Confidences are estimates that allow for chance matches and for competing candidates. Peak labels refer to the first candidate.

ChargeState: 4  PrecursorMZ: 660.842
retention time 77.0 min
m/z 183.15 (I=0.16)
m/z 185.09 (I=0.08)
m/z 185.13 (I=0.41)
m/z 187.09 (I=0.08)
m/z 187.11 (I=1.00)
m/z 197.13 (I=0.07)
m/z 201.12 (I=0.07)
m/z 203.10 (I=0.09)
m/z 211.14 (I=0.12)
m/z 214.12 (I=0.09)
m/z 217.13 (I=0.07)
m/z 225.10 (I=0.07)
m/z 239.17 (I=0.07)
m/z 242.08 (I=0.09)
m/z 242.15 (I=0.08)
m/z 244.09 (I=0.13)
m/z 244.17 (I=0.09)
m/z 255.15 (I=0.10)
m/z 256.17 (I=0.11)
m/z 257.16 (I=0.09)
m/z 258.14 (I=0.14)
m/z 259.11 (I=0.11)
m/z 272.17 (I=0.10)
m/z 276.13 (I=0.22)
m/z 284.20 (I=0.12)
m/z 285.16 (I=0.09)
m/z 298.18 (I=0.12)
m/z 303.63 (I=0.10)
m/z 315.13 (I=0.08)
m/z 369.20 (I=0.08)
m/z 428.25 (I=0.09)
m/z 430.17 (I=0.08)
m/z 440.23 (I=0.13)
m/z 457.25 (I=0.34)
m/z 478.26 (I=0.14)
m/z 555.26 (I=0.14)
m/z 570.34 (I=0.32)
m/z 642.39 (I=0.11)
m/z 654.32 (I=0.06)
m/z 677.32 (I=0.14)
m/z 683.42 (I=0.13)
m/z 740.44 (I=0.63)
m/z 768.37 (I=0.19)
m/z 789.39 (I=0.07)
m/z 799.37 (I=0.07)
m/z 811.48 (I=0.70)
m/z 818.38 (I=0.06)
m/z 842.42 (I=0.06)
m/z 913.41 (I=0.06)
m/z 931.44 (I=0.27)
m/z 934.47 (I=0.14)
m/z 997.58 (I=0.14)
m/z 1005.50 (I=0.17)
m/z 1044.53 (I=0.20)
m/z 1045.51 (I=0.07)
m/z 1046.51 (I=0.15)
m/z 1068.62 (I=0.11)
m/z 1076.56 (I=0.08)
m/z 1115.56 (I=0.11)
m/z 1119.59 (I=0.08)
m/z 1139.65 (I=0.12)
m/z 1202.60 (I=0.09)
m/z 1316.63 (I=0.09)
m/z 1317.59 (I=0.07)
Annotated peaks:
y2+: 272.17
y4+: 457.25
y5+: 570.34
y6+: 683.42
y7+: 740.44
y8+: 811.48
y9+: 997.58
y10+: 1068.62
y11+: 1139.65
b2+: 276.13
b6+: 818.38
b10+: 1317.59
y2-NH3+: 255.15
b2-NH3+: 259.11
internal AGL: 242.15
internal ALA: 256.17
internal GLL: 284.20
internal NEA: 315.13
internal K(+58.01)AGL: 428.25
internal EYH: 430.17
Peptide call: FQEYHIQQNEALAAK(+58.01)AGLLGQPR (confidence 75%)
Measured neutral mass: 2639.339 Da

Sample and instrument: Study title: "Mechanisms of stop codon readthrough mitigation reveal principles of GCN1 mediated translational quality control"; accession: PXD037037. The study's record names Caenorhabditis elegans and Homo sapiens. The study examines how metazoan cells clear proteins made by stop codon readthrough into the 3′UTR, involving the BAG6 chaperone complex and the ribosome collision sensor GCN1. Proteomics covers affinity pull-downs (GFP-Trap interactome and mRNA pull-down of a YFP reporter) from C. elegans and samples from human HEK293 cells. Proteolysis: trypsin. Precursors were fragmented using HCD; instrument: Q Exactive HF.